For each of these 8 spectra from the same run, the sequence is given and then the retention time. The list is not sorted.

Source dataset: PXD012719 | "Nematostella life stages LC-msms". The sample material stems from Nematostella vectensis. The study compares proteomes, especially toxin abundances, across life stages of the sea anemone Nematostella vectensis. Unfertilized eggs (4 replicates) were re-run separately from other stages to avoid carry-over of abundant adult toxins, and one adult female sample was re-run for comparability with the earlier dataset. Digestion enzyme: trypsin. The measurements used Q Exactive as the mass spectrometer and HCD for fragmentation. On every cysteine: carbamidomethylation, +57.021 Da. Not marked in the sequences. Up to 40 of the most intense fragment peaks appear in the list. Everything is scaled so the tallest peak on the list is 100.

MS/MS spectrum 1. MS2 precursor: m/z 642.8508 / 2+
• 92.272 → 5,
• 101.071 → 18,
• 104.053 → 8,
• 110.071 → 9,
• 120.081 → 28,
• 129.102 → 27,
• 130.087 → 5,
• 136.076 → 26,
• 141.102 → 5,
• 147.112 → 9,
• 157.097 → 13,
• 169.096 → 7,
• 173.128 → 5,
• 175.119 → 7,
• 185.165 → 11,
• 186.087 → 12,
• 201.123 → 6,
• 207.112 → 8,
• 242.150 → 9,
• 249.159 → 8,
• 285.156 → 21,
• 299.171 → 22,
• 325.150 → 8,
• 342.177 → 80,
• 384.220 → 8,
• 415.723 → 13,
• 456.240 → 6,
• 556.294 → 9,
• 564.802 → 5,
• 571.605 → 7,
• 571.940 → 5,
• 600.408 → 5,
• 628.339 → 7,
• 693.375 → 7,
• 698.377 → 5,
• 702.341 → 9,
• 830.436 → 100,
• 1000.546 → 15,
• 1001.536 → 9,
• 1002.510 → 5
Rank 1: [Carbamyl]-LQGLPAMRPMK (0.90)
Peak labels: 830.436 y7, 342.177 b3, 129.102 a1, 299.171 QGL internal, 285.156 b2, 101.071 imm. Q, 1000.546 y9, 415.723 y7 2+, 157.097 b1, 186.087 QG internal, 556.294 y10-NH3 2+, 147.112 y1, 104.053 imm. M, 325.150 b3-NH3, 169.096 PA internal, 456.240 PAMR internal, 130.087 y1-NH3, 141.102 PA-CO internal, 564.802 y10 2+
RT: 90.1 min

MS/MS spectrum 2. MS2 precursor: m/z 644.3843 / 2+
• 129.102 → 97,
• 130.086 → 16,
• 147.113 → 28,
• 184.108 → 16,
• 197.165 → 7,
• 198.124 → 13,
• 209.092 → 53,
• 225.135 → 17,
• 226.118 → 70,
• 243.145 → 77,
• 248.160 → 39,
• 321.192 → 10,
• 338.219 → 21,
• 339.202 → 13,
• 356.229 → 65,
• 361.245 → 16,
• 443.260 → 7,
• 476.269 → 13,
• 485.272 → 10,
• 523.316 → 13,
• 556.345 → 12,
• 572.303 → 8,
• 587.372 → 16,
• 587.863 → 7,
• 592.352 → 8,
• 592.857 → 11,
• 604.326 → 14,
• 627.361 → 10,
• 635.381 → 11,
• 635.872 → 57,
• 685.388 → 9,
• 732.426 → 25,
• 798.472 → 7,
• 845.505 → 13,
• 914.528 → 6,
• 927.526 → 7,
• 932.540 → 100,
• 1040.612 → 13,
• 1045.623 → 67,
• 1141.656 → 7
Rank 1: NKISIKQN[Deamidated]ITK (0.95)
Peak labels: 932.540 y8, 129.102 y1-H2O, 243.145 b2, 226.118 b2-NH3, 1045.623 y9, 356.229 b3, 635.872 precursor-NH3 2+, 248.160 y2, 147.113 y1, 732.426 y6, 338.219 b3-H2O, 225.135 b2-H2O, 361.245 y3, 130.086 y1-NH3, 604.326 y5, 476.269 y4, 1040.612 b9, 523.316 y9 2+, 845.505 y7, 339.202 b3-NH3, 556.345 b5, 635.381 precursor-H2O 2+, 485.272 IKQN[Deamidated] internal, 927.526 b8, 443.260 b4, 1141.656 b10, 914.528 y8-H2O
RT: 47.2 min

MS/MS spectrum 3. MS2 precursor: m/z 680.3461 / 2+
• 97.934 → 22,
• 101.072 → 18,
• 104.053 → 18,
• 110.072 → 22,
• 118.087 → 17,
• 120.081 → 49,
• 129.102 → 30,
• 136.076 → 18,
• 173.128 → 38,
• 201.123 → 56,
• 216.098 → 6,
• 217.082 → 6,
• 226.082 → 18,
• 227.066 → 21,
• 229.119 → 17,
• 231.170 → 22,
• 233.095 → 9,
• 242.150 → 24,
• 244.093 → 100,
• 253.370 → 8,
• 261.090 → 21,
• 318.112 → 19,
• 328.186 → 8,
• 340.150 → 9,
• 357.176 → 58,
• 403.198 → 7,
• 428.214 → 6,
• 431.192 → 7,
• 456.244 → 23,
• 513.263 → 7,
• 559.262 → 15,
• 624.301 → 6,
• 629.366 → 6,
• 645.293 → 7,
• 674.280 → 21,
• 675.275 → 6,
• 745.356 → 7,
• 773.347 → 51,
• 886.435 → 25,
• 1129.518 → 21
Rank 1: MEGLQDVIQDIV (0.99)
Peak labels: 357.176 LQD internal, 773.347 b7, 886.435 b8, 456.244 y4-H2O, 231.170 y2, 674.280 b6, 261.090 b2, 1129.518 b10, 318.112 b3, 104.053 imm. M, 101.072 imm. Q, 118.087 y1, 559.262 b5, 233.095 a2, 328.186 y3-H2O, 403.198 a4, 431.192 b4, 745.356 a7, 428.214 EGLQ internal
RT: 148.3 min

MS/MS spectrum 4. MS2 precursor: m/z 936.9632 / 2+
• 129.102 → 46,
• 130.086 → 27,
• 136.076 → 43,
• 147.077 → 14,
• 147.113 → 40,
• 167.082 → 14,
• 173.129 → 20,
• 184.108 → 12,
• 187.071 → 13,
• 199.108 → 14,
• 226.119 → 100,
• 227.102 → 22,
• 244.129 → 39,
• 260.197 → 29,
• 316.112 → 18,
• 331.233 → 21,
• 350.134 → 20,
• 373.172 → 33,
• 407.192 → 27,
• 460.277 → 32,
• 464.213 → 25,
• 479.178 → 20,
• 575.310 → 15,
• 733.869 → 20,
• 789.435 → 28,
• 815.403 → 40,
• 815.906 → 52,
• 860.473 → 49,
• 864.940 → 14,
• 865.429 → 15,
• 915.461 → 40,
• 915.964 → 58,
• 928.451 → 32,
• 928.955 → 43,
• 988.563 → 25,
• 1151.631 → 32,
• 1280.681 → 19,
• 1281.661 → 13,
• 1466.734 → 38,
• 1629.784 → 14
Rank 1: [Carbamyl]-TVYGEEYKATLDEALK (0.90)
Peak labels: 226.119 b2-H2O, 815.906 y14 2+ iso1, 860.473 y8, 129.102 y1-H2O, 928.955 precursor-NH3 2+ iso1, 136.076 imm. Y, 815.403 y14 2+, 147.113 y1, 244.129 b2, 1466.734 y13, 1151.631 y10, 928.451 precursor-NH3 2+, 460.277 y4, 260.197 y2, 789.435 y7, 407.192 b3, 130.086 y1-NH3, 988.563 y9, 464.213 b4, 331.233 y3, 733.869 y13 2+, 479.178 YGEE internal, 350.134 YGE internal, 1280.681 y11, 316.112 GEE internal, 575.310 y5, 864.940 y15 2+, 1629.784 y14, 187.071 GE internal
RT: 103.9 min

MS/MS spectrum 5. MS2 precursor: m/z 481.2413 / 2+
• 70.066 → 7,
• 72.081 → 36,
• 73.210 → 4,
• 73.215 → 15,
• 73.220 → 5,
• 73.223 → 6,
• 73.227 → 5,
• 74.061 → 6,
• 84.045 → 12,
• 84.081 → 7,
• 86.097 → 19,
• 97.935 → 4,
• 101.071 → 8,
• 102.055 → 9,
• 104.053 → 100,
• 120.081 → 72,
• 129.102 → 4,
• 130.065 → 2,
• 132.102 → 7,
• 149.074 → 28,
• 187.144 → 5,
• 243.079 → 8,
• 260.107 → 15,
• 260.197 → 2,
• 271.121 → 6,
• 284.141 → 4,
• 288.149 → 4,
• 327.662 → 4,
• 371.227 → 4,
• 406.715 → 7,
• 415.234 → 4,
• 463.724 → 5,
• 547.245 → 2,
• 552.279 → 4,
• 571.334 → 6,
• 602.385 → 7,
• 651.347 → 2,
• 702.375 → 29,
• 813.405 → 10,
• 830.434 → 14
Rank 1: MQMRPWL (0.99)
Peak labels: 104.053 imm. M, 702.375 y5, 86.097 imm. L/I, 260.107 b2, 830.434 y6, 84.045 imm. Q-NH3, 813.405 y6-NH3, 243.079 b2-NH3, 101.071 imm. Q, 70.066 imm. P, 132.102 y1, 571.334 y4, 284.141 PW internal, 288.149 MR internal, 415.234 y3, 547.245 b4
RT: 86.2 min

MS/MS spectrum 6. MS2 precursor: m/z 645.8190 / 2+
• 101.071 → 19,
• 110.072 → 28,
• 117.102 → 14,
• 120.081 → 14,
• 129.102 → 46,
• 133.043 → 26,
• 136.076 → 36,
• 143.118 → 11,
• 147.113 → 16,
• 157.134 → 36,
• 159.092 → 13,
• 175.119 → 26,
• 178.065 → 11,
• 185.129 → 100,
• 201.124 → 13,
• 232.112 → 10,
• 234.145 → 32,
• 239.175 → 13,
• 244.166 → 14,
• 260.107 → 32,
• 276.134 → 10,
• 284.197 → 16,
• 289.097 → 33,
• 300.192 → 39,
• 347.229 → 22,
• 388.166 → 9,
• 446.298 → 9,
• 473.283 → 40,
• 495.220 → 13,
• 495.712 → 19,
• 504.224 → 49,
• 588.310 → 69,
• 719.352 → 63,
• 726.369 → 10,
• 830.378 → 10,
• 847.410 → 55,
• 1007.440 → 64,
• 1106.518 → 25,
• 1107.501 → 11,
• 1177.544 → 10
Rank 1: IAVCQMN[Deamidated]GQLR (0.99)
Peak labels: 185.129 b2, 588.310 y5, 1007.440 y8, 719.352 y6, 847.410 y7, 504.224 y8 2+, 473.283 y4, 157.134 a2, 289.097 CQ internal, 260.107 VC internal, 133.043 imm. C(cam), 175.119 y1, 1106.518 y9, 101.071 imm. Q, 495.712 y8-NH3 2+, 284.197 b3, 1177.544 y10, 830.378 y7-NH3, 232.112 VC-CO internal, 388.166 VCQ internal
RT: 64.6 min

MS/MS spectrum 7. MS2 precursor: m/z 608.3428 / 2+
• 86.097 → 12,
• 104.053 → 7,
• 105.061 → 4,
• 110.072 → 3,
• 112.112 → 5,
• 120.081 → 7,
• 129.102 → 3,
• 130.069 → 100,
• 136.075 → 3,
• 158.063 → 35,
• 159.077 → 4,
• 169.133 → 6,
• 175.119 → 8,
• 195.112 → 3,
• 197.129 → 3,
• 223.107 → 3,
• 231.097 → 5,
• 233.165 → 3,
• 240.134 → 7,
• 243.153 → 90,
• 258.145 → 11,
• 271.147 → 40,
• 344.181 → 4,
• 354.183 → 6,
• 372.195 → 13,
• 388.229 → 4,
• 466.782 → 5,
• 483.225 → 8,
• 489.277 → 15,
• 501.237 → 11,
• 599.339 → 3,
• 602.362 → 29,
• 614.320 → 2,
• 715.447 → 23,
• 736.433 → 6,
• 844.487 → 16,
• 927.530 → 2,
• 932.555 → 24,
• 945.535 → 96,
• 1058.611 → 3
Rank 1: [Delta:H(2)C(2)]-MITEIITNVR (0.85); else other (0.15)
Peak labels: 130.069 a1, 945.535 y8, 243.153 a2, 271.147 b2, 158.063 b1, 602.362 y5, 715.447 y6, 844.487 y7, 489.277 y4, 372.195 b3, 86.097 imm. L/I, 501.237 b4, 175.119 y1, 483.225 b4-H2O, 104.053 imm. M, 354.183 b3-H2O, 231.097 TE internal, 344.181 ITE internal, 388.229 y3, 1058.611 y9, 599.339 precursor-H2O 2+, 927.530 y8-H2O, 614.320 b5
RT: 121.4 min

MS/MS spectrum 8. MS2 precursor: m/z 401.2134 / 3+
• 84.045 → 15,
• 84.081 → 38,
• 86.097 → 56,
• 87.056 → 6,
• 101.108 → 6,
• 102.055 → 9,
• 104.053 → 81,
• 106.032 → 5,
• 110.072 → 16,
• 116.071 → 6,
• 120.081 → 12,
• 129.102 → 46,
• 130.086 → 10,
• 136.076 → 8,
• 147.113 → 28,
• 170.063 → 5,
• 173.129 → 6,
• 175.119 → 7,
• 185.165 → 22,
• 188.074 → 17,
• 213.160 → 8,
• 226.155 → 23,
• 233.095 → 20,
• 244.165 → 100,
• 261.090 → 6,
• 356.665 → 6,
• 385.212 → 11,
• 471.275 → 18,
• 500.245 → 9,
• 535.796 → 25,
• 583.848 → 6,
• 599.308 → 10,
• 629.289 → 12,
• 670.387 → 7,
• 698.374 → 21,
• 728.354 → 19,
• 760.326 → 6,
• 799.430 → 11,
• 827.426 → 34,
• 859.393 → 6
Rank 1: MELRDDVVPK (0.99)
Peak labels: 244.165 y2, 104.053 imm. M, 86.097 imm. L/I, 129.102 y1-H2O, 84.081 imm. K-NH3, 147.113 y1, 535.796 y9 2+, 226.155 y2-H2O, 233.095 a2, 471.275 y8 2+, 84.045 imm. E-H2O, 130.086 y1-NH3, 102.055 imm. E, 500.245 LRDD internal, 261.090 b2, 101.108 imm. K, 859.393 b7, 760.326 b6
RT: 56.1 min